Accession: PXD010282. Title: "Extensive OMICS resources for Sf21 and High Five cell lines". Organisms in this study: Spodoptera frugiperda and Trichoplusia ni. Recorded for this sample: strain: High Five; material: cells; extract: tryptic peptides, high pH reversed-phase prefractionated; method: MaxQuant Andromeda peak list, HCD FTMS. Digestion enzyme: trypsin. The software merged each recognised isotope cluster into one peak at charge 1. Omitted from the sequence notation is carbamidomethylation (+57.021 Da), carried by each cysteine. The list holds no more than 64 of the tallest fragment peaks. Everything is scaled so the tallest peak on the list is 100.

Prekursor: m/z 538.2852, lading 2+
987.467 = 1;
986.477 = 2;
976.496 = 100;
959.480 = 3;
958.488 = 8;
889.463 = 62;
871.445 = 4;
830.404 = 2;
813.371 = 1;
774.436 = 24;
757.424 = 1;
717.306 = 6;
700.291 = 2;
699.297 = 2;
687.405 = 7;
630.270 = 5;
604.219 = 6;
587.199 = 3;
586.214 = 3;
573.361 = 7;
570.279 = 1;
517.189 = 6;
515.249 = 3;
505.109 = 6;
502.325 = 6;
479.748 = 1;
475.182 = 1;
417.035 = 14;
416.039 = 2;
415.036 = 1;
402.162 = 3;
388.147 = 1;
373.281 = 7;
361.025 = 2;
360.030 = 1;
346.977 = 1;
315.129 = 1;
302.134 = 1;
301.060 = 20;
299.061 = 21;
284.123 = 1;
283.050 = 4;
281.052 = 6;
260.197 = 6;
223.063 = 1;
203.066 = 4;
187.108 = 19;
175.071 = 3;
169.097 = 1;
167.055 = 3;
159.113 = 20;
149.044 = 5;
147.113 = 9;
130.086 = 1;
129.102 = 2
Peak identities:
* 129.102 = y(1)-H2O
* 130.086 = y(1)-NH3
* 147.113 = y(1)
* 159.113 = a(2)
* 169.097 = b(2)-H2O
* 175.071 = int. SD-CO
* 187.108 = b(2)
* 203.066 = int. SD
* 260.197 = y(2)
* 284.123 = b(3)-H2O
* 302.134 = b(3)
* 315.129 = int. NAE
* 373.281 = y(3)
* 388.147 = int. DSNA
* 402.162 = int. SNAE
* 479.748 = y(9)-H2O^2+
* 502.325 = y(4)
* 573.361 = y(5)
* 687.405 = y(6)
* 774.436 = y(7)
* 871.445 = y(8)-H2O
* 889.463 = y(8)
* 958.488 = y(9)-H2O
* 976.496 = y(9)
Matches:
1. VSDSNAEIIK | 0.99
Modifications: none; Theoretical neutral mass: 1074.5557 Da; Precursor mass error: +0.1 ppm; Bonds covered: 9 of 9; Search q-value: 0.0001; Precursor neutral mass: 1074.556 Da; Residues the ladder does not order: none